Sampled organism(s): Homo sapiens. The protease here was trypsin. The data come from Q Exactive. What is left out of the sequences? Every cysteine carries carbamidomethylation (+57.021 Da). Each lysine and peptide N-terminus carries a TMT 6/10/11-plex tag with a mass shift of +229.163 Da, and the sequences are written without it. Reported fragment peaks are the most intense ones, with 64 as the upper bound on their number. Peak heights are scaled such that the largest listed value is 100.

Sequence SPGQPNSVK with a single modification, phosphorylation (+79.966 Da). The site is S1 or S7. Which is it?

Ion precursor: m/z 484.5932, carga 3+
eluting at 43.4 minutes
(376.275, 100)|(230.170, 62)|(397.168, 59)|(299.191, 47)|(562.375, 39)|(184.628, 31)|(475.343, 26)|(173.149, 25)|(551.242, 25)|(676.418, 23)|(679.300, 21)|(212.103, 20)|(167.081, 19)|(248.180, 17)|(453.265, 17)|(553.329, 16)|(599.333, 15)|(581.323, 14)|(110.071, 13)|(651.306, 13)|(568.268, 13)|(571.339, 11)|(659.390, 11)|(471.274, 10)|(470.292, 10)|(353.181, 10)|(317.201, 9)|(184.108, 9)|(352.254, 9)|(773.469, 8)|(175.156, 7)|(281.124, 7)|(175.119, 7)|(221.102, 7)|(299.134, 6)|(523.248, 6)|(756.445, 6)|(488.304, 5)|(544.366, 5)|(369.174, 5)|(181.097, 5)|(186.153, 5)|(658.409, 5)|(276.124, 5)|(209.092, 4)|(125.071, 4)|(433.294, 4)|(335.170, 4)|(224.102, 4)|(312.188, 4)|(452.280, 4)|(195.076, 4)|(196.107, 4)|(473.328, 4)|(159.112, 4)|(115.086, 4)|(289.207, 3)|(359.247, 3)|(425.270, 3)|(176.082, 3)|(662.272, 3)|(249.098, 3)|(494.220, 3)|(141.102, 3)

The peptide is S[Phospho]PGQPNSVK, with the modification on S1. The observation of b1 at 397.168, b3 at 551.242 and y3 at 562.375 is consistent with S1 and inconsistent with S7.

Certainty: 99%
Fragment annotation: y1 (376.275) | y2 (475.343) | y3 (562.375) | y4 (676.418) | y5 (773.469) | b1 (397.168) | b2 (494.220) | b3 (551.242) | b4 (679.300) | y1-NH3 (359.247) | y3-H2O (544.366) | y4-H2O (658.409) | y4-NH3 (659.390) | y5-NH3 (756.445) | b3-H3PO4 (453.265) | b4-H3PO4 (581.323) | b4-NH3 (662.272) | a1 (369.174) | a3 (523.248) | a4 (651.306) | internal PN-CO (184.108) | internal PN (212.103) | internal PNS-H2O (281.124) | internal PNS (299.134) | tag ion (230.170)